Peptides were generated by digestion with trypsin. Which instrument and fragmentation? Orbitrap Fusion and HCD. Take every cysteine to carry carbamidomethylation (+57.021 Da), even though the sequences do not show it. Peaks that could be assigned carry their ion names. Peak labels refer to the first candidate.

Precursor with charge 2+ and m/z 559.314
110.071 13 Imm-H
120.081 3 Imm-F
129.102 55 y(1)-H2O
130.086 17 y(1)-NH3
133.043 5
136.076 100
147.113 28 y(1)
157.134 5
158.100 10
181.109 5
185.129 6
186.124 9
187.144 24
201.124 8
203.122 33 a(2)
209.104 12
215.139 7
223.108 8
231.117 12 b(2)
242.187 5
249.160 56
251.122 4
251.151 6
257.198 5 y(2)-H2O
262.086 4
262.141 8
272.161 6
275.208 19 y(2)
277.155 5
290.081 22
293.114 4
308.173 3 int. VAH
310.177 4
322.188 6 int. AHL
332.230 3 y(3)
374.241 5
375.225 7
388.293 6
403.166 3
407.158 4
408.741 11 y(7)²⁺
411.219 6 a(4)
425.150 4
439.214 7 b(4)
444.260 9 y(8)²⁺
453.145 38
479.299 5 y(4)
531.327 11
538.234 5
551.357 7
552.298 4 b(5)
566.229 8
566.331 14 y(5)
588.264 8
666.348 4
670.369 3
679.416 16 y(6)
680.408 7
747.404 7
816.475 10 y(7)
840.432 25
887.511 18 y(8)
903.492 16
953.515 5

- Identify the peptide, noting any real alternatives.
  MVAHLSFGKK (99%)
Likely co-fragmented peptide: YICEYIKK/2 at m/z 558.79, with b(2) 277.155, y(3) 388.293, y(4) 551.357, b(4) 566.229, y(6) 840.432, y(7) 953.515